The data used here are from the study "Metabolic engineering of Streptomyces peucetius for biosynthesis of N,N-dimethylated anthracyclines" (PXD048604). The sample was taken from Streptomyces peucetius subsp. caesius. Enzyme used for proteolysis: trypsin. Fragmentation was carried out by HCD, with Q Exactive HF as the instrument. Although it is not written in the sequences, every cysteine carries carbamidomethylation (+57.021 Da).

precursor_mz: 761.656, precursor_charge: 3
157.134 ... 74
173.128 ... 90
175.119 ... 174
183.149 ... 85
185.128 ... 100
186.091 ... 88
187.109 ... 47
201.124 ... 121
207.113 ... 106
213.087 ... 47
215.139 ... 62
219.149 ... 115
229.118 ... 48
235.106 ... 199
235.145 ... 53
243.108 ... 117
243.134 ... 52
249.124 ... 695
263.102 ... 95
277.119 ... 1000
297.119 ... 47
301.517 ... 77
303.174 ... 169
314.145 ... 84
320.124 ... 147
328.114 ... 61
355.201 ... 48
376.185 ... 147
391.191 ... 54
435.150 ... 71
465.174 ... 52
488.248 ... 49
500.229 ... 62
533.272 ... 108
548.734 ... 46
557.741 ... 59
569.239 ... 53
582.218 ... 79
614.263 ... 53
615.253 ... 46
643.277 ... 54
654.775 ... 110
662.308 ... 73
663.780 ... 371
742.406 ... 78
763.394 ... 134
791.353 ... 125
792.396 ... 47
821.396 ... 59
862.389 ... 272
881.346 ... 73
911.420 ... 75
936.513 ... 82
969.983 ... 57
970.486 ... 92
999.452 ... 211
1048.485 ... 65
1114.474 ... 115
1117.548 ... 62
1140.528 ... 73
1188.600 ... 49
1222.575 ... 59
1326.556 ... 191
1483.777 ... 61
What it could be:
1. FEVFGDFDPDDHAEETEQR (very strong, 99%)
Formula: C99H135N25O38
Calculated monoisotopic mass: 2281.9400 Da
Bond coverage: 12 of 18
Residues whose order the peaks leave open: F1-E2, F4-D8, T16-E17
Ion assignments:
175.119,y1
303.174,y2
533.272,y4
662.308,y5
791.353,y6
862.389,y7
999.452,y8
500.229,y8++
1114.474,y9
557.741,y9++
615.253,y10++
1326.556,y11
663.780,y11++
277.119,b2
376.185,b3
548.734,y9-H2O++
654.775,y11-H2O++
249.124,a2
201.124,int EV-CO
213.087,int DP
229.118,int EV
235.106,int DF-CO
263.102,int DF
320.124,int FGD
328.114,int DPD
435.150,int GDFD
465.174,int PDDH